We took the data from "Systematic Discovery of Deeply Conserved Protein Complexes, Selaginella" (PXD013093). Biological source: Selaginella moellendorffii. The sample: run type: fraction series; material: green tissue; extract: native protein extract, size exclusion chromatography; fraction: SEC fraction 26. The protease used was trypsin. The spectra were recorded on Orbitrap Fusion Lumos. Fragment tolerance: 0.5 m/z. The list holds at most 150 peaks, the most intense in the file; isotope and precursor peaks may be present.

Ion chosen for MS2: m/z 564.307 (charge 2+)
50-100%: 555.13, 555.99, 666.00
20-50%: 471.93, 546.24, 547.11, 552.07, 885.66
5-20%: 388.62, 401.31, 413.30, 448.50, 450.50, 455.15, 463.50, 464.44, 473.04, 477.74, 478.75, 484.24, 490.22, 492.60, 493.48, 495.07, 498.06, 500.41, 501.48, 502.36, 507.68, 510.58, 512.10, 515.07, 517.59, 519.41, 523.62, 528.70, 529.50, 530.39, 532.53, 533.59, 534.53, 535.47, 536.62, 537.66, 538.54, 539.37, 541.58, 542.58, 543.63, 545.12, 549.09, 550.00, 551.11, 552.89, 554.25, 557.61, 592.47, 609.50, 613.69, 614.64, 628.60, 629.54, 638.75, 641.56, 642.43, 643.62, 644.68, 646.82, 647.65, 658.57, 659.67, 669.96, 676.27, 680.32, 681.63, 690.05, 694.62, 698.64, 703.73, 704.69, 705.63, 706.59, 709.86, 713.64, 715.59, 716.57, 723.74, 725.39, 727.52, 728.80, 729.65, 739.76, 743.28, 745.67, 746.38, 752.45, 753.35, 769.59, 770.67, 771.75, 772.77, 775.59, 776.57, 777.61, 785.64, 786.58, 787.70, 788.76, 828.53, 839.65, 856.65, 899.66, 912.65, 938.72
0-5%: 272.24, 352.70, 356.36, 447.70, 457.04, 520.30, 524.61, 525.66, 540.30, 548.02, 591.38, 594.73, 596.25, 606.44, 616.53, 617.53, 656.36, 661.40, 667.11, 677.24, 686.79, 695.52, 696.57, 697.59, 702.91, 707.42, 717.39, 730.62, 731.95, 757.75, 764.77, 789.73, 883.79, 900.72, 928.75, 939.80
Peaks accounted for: y2 +PR at 272.24; y3 +E at 401.31; y7 at 715.59; y8 +A at 786.58; y9 +I at 899.66; y9²⁺ at 450.50; b4 at 413.30; b8 at 727.52; b9 +E at 856.65; y4 or b5 at 500.41; y6 or b7 at 628.60; p-H2O²⁺ at 555.13; y7 iso1 at 716.57; y8 iso1 at 787.70; y9 iso1 at 900.72
Peptide: DIIASGAVEPR
Posterior probability: 98%
Calculated mass: 1126.5982 Da
Explained intensity: 16%
Neutral mass: 1126.599 Da
Order taken from the database: D1-I2, S5-V8, P10-R11